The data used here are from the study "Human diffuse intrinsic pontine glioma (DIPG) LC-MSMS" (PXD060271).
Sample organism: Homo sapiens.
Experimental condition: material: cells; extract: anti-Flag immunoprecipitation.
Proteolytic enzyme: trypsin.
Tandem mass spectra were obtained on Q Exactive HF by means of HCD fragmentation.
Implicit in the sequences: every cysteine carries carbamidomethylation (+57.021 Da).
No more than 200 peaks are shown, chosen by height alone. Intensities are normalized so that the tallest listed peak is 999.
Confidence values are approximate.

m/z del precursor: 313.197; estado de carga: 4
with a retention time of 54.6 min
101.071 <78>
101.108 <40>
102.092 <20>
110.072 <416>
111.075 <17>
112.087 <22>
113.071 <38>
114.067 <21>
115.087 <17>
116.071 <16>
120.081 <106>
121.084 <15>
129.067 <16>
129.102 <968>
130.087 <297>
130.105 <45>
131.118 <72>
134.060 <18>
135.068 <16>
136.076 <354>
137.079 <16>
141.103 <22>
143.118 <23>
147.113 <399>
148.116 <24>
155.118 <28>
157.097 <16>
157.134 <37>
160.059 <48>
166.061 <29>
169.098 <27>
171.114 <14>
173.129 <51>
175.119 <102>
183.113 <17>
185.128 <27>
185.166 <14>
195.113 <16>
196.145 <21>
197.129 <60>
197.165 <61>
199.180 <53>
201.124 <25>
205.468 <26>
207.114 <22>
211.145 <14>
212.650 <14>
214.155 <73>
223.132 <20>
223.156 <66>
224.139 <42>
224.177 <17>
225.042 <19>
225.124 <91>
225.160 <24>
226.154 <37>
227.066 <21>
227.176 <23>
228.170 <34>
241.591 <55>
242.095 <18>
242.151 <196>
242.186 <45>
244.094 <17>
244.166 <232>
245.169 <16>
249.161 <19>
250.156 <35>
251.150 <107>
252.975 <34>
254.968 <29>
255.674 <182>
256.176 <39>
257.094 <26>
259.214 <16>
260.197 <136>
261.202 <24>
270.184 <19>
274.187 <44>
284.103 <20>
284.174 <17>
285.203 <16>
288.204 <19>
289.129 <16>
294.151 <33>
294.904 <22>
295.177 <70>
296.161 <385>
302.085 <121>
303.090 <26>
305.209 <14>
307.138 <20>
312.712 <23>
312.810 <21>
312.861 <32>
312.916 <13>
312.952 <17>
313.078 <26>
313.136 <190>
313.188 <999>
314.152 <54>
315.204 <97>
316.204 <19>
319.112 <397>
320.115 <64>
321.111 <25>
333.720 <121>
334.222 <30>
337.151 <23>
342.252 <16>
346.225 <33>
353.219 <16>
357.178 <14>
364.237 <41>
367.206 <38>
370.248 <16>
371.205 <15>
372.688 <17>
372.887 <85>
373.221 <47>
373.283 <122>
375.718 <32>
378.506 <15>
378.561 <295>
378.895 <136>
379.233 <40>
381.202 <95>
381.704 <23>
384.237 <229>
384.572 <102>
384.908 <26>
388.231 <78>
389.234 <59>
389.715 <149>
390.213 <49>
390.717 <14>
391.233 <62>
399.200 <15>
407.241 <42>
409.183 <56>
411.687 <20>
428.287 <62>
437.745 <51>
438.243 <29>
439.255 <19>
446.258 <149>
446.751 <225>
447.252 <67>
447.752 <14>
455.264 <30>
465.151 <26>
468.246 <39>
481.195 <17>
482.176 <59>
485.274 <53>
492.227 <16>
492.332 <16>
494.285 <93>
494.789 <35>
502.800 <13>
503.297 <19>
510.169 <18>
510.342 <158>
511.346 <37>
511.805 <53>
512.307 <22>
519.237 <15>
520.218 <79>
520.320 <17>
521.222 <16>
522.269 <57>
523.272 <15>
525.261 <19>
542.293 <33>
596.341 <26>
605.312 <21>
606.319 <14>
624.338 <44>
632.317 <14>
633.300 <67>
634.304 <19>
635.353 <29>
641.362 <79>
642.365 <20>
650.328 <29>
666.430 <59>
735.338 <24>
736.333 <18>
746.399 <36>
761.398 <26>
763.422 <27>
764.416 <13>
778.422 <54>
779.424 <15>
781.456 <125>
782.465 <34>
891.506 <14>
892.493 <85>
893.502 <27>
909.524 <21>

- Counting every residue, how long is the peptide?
  Number of residues: 11.

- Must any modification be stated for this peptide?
  No, none to report.

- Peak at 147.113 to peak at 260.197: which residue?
  Peak-to-peak difference 113.084; matches leucine or isoleucine (L/I), residue mass 113.084.

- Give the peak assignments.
  y1-H2O	129.102
imm. H	110.072
y1	147.113
y1-NH3	130.087
y10+++	384.237
y8-NH3++	446.751
y4++	255.674
y4	510.342
y8-H2O++	446.258
y2	260.197
y7	781.456
y3	373.283
y6++	333.720
y10+++ iso1	384.572
y8-NH3	892.493
b6	641.362
imm. Q	101.071
y8-NH3++ iso1	447.252
y7++	391.233
y6	666.430
internal-DGVH	409.183
internal-KLQD	485.274
y9++	511.805
y2-H2O	242.186
y1-H2O iso1	130.105
b6-NH3	624.338
internal-GVHI	407.241
internal-HII	364.237
imm. K	101.108
y4++ iso1	256.176
b4-H2O++	226.154
y4 iso1	511.346
b2	228.170
y7 iso1	782.465
y8++	455.264
y6++ iso1	334.222
y8-NH3 iso1	893.502
y10+++ iso2	384.908
y1 iso1	148.116
y2 iso1	261.202
y9++ iso1	512.307
y8	909.524
b6 iso1	642.365
y9-NH3++	503.297
imm. H iso1	111.075
y4-H2O	492.332
internal-KLQ	370.248
y8-NH3++ iso2	447.752
y8-H2O	891.506
y5++	305.209
b2-NH3	211.145
internal-LQD	357.178
y9-H2O++	502.800

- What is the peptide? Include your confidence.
  #1 VKLQDGVHIIK: 99%

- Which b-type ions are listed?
  b2 and b6.

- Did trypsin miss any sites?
  Total missed: 1 (after K2).

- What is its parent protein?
  Probable U3 small nucleolar RNA-associated protein 11 (UTP11, Q9Y3A2), residues 73 to 83.